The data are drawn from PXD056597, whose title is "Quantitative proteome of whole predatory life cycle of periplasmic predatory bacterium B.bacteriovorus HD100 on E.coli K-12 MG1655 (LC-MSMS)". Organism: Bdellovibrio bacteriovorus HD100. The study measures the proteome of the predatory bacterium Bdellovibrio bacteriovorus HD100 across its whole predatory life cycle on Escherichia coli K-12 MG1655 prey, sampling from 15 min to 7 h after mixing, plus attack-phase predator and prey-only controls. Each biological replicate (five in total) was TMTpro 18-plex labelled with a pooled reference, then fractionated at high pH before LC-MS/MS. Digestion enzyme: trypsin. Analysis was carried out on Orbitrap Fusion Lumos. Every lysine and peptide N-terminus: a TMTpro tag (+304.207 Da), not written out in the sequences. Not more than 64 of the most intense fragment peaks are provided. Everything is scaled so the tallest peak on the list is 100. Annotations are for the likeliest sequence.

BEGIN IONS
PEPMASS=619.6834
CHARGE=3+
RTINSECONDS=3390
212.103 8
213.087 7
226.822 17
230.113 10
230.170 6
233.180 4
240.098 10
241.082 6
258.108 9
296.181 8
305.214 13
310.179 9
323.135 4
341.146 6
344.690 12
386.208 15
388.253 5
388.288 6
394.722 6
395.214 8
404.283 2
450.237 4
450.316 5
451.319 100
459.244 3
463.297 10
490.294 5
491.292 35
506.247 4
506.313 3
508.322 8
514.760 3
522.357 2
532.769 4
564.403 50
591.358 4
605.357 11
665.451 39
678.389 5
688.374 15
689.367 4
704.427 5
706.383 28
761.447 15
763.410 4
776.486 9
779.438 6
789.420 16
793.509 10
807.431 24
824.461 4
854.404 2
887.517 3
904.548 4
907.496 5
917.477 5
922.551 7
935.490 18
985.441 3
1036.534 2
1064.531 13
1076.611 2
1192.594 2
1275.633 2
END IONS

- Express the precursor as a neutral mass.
  Computed: 1856.028 Da. Method: (m/z − 1.00728) × 3.

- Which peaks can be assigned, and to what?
  TQ-18 internal at 212.103, TQ internal at 230.113, QE-18 internal at 240.098, QE internal at 258.108, intact tag at 305.214, y4-18(2+) at 388.253, y1 at 451.319, a1 at 463.297, b1 at 491.292, y2 at 564.403, a2 at 591.358, y3 at 665.451, a3 at 678.389, b3-18 at 688.374, b3 at 706.383, y4-17 at 776.486, a4 at 779.438, b4-18 at 789.420, y4 at 793.509, b4 at 807.431, y5-18 at 904.548, a5 at 907.496, b5-18 at 917.477, y5 at 922.551, b5 at 935.490, a6 at 1036.534, b6 at 1064.531, b7 at 1192.594, b8-18 at 1275.633

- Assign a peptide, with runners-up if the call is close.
  WQSTQEQTLK, 99%